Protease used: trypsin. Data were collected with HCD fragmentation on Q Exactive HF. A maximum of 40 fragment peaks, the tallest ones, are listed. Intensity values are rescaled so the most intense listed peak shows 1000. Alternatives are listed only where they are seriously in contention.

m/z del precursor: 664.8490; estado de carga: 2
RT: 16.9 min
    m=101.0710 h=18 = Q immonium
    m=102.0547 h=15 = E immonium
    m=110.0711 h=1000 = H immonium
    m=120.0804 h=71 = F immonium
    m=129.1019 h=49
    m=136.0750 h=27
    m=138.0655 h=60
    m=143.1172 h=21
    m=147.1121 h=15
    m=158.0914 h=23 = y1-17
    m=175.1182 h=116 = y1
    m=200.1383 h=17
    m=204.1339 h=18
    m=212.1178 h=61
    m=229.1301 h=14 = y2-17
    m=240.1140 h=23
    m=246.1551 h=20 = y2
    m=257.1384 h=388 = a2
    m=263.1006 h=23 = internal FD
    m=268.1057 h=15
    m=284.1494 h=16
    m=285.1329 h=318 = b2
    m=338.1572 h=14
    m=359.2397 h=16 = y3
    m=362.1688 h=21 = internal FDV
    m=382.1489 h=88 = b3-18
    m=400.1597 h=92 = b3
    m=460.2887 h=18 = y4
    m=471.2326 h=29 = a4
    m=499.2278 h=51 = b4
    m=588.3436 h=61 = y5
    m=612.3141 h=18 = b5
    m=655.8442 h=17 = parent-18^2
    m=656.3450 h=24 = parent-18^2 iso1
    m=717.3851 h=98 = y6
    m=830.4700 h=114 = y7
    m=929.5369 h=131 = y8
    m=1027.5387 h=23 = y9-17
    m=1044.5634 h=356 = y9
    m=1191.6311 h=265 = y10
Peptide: HFDVIEQTLAR [0.99]
Chemical formula: C59H93N17O18 | Calculated monoisotopic mass: 1327.6884 Da | Precursor mass error: -3.8 ppm | Backbone bonds with an ion: 10 of 10 | Observed mass: 1327.683 Da | Residues the ladder does not order: none